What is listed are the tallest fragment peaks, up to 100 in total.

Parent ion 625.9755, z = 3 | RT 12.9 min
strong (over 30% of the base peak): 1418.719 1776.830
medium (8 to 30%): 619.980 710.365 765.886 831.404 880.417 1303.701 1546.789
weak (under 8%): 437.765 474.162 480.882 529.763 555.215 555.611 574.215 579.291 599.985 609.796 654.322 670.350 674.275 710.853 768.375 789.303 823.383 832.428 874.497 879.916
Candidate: VDDQDNSLDRTQSRVK
Posterior probability: 0.90
PTMs: none
Formula: C74H126N26O31
Calculated monoisotopic mass: 1874.9082 Da
Precursor error: -1.9 ppm
Share of listed intensity explained: 73%
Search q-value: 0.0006
Precursor neutral mass: 1874.905 Da
Assignments:
437.765	y7++
555.215	b5-H2O+
619.980	prec-H2O+++
831.404	y14++
879.916	y15-H2O++
880.417	y15-NH3++
1303.701	y11+
1418.719	y12+
1546.789	y13+
1776.830	y15+

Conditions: Peptides were produced with trypsin as the protease. Instrument | timsTOF Pro.